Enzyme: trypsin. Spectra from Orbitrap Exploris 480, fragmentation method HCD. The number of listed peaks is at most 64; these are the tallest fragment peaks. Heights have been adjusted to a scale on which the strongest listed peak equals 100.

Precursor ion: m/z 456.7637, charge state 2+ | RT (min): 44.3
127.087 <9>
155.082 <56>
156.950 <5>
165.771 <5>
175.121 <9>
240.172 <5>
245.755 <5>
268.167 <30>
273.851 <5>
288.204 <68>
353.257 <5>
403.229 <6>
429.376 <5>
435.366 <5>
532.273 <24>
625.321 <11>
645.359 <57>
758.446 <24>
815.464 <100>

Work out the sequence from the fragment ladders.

The neutral mass of the precursor (m/z 456.7637, 2+) is 911.513 Da.

y series (read from the C-terminus; start 19.018, water plus a proton):
y1 175.121: +156.103 = R
y2 288.204: +113.083 = L/I
y3 403.229: +115.025 = D
y4 532.273: +129.044 = E
y5 645.359: +113.086 = L/I
y6 758.446: +113.087 = L/I
y7 815.464: +57.018 = G
Gap between the last y ion and the whole peptide (MH+): 97.06 = P

b series read N-terminus first; origin at a proton (1.007):
b2 155.082: +154.075 = a gap that fits G + P (order open)
b3 268.167: +113.085 = L/I
b(n) 625.321: +357.154 = residues not identified by this step
Interval from the last b ion to the full peptide (MH+ less H2O): 269.19 = a gap that fits L/I + R (order open)

The matching sequence is PGLLEDLR, which has a calculated mass of 911.508 Da. Telling L from I takes more than these masses.

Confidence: high, 99%
What each peak is:
127.087	a_2
155.082	b_2
175.121	y_1
240.172	a_3
268.167	b_3
288.204	y_2
403.229	y_3
532.273	y_4
625.321	b_6
645.359	y_5
758.446	y_6
815.464	y_7